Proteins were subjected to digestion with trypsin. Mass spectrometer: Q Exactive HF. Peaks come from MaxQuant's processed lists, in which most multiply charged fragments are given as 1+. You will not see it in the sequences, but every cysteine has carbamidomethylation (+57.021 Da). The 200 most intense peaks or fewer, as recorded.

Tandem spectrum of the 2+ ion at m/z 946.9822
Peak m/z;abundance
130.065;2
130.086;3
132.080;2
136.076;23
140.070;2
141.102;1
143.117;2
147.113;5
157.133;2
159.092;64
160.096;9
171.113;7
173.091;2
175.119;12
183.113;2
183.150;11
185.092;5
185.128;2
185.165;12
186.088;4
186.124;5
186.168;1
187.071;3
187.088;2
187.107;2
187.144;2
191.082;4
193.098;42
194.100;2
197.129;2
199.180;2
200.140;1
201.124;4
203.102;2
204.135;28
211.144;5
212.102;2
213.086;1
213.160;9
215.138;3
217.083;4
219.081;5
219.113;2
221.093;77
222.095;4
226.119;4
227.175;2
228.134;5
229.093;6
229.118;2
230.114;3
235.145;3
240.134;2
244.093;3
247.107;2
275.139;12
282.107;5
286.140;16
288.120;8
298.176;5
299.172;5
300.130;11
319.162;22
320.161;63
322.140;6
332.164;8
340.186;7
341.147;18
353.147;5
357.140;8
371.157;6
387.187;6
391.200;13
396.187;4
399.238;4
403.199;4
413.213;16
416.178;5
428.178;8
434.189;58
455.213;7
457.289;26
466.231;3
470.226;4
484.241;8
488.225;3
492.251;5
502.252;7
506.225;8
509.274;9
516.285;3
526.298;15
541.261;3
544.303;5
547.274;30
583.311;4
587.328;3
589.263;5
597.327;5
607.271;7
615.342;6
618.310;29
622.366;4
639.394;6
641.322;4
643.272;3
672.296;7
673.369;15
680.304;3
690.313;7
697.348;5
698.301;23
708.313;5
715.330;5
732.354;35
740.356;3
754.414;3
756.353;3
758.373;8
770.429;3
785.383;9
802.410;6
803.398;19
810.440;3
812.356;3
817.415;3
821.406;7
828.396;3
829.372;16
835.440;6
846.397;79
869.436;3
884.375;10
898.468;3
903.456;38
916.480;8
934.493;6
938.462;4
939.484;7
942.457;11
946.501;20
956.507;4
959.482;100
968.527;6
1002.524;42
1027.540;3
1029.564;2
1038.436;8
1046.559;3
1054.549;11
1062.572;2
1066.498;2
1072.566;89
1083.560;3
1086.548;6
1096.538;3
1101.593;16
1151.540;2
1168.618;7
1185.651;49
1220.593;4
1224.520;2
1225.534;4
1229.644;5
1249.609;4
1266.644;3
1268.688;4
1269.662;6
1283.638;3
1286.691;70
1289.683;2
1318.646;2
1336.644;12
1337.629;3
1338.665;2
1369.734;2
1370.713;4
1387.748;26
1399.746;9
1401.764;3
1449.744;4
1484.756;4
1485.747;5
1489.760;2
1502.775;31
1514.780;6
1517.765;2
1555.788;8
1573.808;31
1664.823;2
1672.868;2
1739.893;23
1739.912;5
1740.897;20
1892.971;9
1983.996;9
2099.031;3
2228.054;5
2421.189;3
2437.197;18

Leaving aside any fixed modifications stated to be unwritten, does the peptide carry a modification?
No modifications to list.

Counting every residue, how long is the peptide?
18 residues long.

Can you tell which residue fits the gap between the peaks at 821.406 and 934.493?
With a residue mass of 113.084, leucine or isoleucine (L/I) matches the gap of 113.087.

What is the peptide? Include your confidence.
GYVADTTLLLNNAIDDGK
Estimated confidence: 99%

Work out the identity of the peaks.
959.482 y9+, 1072.566 y10+, 846.397 y8+, 221.093 b2+, 1286.691 y12+, 320.161 b3+, 434.189 y4+, 1185.651 y11+, 193.098 a2+, 732.354 y7+, 1502.775 y14+, 1573.808 y15+, 547.274 y5+, 618.310 y6+, 204.135 y2+, 1387.748 y13+, 136.076 immonium Y, 319.162 y3+, 803.398 b8-H2O+, 829.372 y8-NH3+, 413.213 int. LNNA, 286.140 int. VAD, 391.200 b4+, 1054.549 y10-H2O+, 300.130 int. NNA, 942.457 y9-NH3+, 1892.971 precursor+, 916.480 b9-H2O+, 1555.788 y15-H2O+, 506.225 b5+, 288.120 int. ADT, 171.113 int. VA, 690.313 b7-H2O+, 607.271 b6+, 1168.618 y11-NH3+, 821.406 b8+, 934.493 b9+, 229.093 int. NN, 387.187 int. VADT, 1269.662 y12-NH3+, 147.113 y1+, 416.178 y4-H2O+, 299.172 int. NAI, 1485.747 y14-NH3+, 715.330 y7-NH3+, 186.124 y2-H2O+, 589.263 b6-H2O+, 185.092 int. TT-H2O, 228.134 int. LN, 186.088 int. NA, 222.095 b2+ isotope, 217.083 int. DT, 1484.756 y14-H2O+, 1370.713 y13-NH3+, 1268.688 y12-H2O+, 201.124 int. ID-CO, 187.071 int. AD, 130.086 y1-NH3+, 215.138 int. TL, 227.175 int. LL, 143.117 int. VA-CO, 199.180 int. LL-CO, 229.118 int. ID, 1369.734 y13-H2O+, 187.107 y2-NH3+, 185.128 int. AI, 203.102 int. TT, 187.144 int. TL-CO, 194.100 a2+ isotope, 197.129 int. TL-H2O, 1029.564 b10-H2O+, 1672.868 y16+, 157.133 int. AI-CO, 200.140 int. LN-CO

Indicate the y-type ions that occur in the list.
y1, y2, y3, y4, y5, y6, y7, y8, y9, y10, y11, y12, y13, y14, y15 and y16.

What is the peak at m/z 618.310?
The peak at m/z 618.310 is y6+: the last 6 residues (AIDDGK), charge 1+.

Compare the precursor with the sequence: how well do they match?
The error is -1.5 ppm, given a calculated m/z of 946.9836.